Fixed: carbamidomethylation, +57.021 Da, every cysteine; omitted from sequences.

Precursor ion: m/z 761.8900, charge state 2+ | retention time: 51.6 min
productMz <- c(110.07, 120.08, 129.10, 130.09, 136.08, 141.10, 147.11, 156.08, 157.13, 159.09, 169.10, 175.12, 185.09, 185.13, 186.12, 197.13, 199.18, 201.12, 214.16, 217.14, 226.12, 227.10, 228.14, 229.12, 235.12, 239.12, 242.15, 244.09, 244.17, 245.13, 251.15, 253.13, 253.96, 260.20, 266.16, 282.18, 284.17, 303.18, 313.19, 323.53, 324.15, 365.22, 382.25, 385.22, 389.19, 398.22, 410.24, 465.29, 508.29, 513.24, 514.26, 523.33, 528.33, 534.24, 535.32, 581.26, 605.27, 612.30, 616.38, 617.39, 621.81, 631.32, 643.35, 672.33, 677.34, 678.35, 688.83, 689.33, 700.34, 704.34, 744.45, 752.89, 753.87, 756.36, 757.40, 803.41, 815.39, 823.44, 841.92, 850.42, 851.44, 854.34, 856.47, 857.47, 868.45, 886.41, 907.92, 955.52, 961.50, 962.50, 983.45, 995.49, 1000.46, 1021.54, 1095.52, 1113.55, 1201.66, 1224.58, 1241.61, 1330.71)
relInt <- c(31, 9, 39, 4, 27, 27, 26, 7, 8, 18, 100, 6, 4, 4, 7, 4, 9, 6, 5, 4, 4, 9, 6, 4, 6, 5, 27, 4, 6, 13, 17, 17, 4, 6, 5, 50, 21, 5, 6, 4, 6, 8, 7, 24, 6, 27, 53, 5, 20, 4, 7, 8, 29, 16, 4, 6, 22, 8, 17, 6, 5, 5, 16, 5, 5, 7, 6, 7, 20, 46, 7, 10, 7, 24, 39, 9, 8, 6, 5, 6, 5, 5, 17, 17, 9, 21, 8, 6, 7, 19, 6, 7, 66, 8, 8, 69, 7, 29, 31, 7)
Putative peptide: PAIQINGEWETHK
Probability correct: 99%
Could also be: none
Calculated mass: 1521.7576 Da
Error: +5.2 ppm
Explained intensity: 53%
Backbone bonds with an ion: 10 of 12
Protein match: Rho GTPase-activating protein 12 (ARHGAP12, Q8IWW6)
Location: 263-275
Protein's organism: Homo sapiens
Neutral mass: 1521.765 Da
Order not shown by the fragments: P1-A2, G7-E8
Matched peaks:
- 110.07: immonium H
- 129.10: y1-18
- 130.09: y1-17
- 141.10: a2
- 147.11: y1
- 157.13: internal-AI-28
- 159.09: immonium W
- 169.10: b2
- 185.13: internal-AI
- 214.16: internal-IQ-28
- 228.14: internal-IN
- 239.12: internal-TH
- 242.15: internal-IQ
- 266.16: y2-18
- 282.18: b3
- 284.17: y2
- 313.19: internal-AIQ
- 382.25: a4
- 385.22: y3
- 410.24: b4
- 514.26: y4
- 523.33: b5
- 612.30: y10-18(2+)
- 688.83: b12(2+)
- 689.33: b12(2+) M+1
- 700.34: y5
- 752.89: precursor-18(2+)
- 823.44: b8
- 886.41: y7
- 1000.46: y8
- 1095.52: y9-18
- 1113.55: y9
- 1224.58: y10-17
- 1241.61: y10

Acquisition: This one is from Homo sapiens. Peptides were fragmented with HCD.